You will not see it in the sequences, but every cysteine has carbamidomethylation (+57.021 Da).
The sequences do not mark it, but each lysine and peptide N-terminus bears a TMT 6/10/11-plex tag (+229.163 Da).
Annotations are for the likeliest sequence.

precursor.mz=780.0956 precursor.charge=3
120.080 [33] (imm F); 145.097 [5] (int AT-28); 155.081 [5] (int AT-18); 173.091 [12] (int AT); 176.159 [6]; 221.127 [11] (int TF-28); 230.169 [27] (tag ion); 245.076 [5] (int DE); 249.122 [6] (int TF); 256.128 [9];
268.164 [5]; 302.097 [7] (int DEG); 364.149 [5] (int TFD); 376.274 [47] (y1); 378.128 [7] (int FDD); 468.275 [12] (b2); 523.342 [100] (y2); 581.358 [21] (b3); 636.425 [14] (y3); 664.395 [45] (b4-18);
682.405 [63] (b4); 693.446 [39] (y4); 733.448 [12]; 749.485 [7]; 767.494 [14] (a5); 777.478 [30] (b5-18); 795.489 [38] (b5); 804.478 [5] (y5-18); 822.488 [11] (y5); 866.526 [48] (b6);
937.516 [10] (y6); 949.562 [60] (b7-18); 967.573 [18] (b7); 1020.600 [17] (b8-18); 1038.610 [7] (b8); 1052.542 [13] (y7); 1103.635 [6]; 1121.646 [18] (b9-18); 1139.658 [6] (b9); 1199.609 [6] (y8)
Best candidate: HTLTIATATFDDEGIFK
Confidence: 0.99
Chemical formula: C101[13C]8H170N22[15N]2O32
Intensity explained: 94%
Source protein: Ig-like domain-containing protein (NEMVEDRAFT_v1g80630, A7RGL3)
Location: 170-186
Observed mass: 2337.265 Da
Residues whose order the peaks leave open: H1-T2

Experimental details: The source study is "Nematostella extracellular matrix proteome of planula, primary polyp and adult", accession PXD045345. Sampled organism(s): Nematostella vectensis. Experimental condition: material: decellularized mesoglea (extracellular matrix). Enzyme used for proteolysis: trypsin. The experiment used Q Exactive as its mass spectrometer.